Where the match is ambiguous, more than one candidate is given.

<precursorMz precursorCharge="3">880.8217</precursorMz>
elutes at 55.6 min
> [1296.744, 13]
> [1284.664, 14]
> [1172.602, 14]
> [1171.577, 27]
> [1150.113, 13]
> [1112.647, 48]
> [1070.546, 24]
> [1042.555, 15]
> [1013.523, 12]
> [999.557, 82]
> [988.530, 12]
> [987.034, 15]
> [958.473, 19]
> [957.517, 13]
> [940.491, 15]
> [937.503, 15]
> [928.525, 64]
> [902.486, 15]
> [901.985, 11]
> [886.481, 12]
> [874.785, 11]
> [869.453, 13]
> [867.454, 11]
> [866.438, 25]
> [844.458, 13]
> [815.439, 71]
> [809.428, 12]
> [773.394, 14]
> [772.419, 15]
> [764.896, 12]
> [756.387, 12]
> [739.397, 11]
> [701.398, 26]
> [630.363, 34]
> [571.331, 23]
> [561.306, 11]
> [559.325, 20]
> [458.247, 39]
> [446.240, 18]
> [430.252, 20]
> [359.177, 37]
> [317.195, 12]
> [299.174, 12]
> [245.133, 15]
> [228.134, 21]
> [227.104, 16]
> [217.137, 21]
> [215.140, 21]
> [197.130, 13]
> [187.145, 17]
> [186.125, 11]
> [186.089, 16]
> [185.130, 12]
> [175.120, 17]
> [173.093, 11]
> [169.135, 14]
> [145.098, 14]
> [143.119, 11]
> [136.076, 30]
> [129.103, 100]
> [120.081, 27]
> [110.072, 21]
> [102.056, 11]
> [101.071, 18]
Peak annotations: 101.071 = imm. Q | 102.056 = imm. E | 175.120 = y1 | 185.130 = int(IA) | 186.089 = int(NA) | 217.137 = a2 | 228.134 = int(NL) | 245.133 = b2 | 299.174 = int(ALN) | 317.195 = y3 | 359.177 = b3 | 430.252 = a4 | 446.240 = y4 | 458.247 = b4 | 559.325 = y5 | 571.331 = b5 | 630.363 = y6 | 701.398 = y7 | 773.394 = b7 | 815.439 = y8 | 869.453 = b8-NH3 | 886.481 = b8 | 928.525 = y9 | 940.491 = b9-NH3 | 957.517 = b9 | 999.557 = y10 | 1112.647 = y11
Proposed peptide: IMNVISDIADQTNLLALNAAIEAAR
How sure: fairly confident, 90%
Calculated mass: 2639.3953 Da | Share of listed intensity explained: 52% | Cleavages seen: 17 of 24 | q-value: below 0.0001 | Order taken from the database: I1-M2, S6-D7, D10-L14

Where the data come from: The study's record names Nitratidesulfovibrio vulgaris str. Hildenborough and Methanococcus maripaludis S2. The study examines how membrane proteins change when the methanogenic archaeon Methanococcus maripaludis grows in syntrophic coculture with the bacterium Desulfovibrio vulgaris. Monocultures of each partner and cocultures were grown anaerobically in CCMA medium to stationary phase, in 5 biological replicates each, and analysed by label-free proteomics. Conditions of this sample: material: whole cells; medium: CCMA medium, anaerobic, 37 °C; time: stationary phase. Proteolytic enzyme: trypsin. Which instrument and fragmentation? Orbitrap Exploris 480 and HCD.